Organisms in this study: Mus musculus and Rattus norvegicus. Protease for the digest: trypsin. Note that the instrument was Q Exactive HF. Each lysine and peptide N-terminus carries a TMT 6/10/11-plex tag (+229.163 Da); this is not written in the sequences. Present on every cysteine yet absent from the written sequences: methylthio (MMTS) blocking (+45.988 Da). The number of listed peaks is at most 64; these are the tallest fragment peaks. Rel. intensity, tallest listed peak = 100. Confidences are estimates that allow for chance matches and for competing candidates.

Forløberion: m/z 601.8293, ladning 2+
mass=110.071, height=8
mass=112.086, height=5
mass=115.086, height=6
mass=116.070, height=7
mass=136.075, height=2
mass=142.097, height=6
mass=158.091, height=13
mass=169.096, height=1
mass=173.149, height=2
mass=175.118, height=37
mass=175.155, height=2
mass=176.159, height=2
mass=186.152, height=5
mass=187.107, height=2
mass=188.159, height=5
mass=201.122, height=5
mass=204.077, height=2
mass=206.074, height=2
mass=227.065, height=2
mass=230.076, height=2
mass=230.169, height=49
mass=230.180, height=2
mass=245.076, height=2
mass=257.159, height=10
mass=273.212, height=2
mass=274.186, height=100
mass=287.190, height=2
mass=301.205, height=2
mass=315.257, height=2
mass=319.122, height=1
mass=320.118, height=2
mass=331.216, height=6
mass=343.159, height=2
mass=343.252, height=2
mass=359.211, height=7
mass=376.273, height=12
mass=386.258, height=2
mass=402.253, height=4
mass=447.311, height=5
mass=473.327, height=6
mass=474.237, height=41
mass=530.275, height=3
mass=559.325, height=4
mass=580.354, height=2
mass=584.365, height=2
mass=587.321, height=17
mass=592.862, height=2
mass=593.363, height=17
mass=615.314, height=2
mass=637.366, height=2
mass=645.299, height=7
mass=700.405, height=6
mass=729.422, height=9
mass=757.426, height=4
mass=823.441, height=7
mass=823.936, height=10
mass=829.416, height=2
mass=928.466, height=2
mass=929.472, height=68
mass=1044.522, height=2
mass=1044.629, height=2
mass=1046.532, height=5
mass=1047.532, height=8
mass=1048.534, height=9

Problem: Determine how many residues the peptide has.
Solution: Length: 9 residues.

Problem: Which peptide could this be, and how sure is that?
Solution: EDILGGDVR
Confidence: near certain, 99%

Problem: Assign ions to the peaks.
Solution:
175.12 → y1
274.19 → y2
729.42 → y7
359.21 → b1
474.24 → b2
587.32 → b3
700.41 → b4
757.43 → b5
929.47 → b7
158.09 → y1-NH3
257.16 → y2-NH3
331.22 → a1
559.33 → a3
230.08 → internal GGD
343.16 → internal LGGD
112.09 → immonium R-NH3
230.17 → whole tag

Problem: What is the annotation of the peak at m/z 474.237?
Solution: m/z 474.237 is identified as b2, representing the first 2 residues (ED), charge 1+.